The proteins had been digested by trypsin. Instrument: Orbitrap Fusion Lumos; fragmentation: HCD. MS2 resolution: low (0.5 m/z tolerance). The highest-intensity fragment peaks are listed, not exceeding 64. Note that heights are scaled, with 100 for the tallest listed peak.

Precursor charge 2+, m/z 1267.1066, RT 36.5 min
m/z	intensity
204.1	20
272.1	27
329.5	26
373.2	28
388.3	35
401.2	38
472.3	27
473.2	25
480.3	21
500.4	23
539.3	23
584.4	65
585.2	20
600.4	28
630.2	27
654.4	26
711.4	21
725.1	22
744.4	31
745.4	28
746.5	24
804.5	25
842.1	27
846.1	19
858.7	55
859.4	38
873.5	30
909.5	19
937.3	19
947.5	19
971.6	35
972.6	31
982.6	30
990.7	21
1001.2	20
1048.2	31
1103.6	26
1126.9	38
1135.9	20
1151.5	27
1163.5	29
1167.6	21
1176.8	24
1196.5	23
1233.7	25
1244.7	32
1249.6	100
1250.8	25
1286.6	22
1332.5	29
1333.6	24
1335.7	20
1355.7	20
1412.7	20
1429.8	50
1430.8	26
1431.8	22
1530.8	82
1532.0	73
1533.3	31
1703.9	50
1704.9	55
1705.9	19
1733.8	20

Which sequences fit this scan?
SLAEVGC(cam)INC(cam)GQC(cam)IINC(cam)PVGALK (prob. 99%)

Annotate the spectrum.
b3 at 272.1 | a4 at 373.2 | y4 at 388.3 | b4 at 401.2 | a5 at 472.3 | b5 at 500.4 | b6-H2O at 539.3 | y6 at 584.4 | y6 isotope at 585.2 | y7 at 744.4 | y8 at 858.7 | y9 at 971.6 | y11 at 1244.7 | y12-NH3 at 1355.7 | y13-NH3 at 1412.7 | y13 at 1429.8 | y13 isotope at 1430.8 | y15 at 1703.9 | y15 isotope at 1704.9